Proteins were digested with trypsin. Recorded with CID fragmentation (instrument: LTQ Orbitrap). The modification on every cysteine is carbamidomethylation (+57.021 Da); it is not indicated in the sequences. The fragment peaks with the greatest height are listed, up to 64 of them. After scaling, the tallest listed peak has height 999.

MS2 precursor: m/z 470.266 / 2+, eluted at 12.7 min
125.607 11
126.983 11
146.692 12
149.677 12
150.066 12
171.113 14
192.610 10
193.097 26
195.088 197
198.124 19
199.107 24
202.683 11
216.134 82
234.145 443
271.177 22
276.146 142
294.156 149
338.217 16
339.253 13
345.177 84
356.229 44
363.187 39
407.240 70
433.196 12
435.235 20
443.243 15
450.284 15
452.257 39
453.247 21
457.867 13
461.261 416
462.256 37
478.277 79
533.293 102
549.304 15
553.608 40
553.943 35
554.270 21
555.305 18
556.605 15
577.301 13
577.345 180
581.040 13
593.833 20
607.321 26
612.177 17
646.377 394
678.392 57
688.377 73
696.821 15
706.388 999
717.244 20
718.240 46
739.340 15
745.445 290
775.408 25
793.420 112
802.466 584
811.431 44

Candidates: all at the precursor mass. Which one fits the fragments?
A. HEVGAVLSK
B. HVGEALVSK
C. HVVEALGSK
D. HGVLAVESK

D, which is HGVLAVESK.

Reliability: very strong
Assigned peaks: 171.113 [internal AV], 195.088 [b2], 216.134 [y2-H2O], 234.145 [y2], 276.146 [b3-H2O], 294.156 [b3], 345.177 [y3-H2O], 363.187 [y3], 407.240 [b4], 450.284 [a5], 461.261 [precursor-H2O++], 462.256 [y4], 478.277 [b5], 533.293 [y5], 577.345 [b6], 646.377 [y6], 678.392 [a7], 688.377 [b7-H2O], 706.388 [b7], 745.445 [y7], 775.408 [b8-H2O], 793.420 [b8], 802.466 [y8]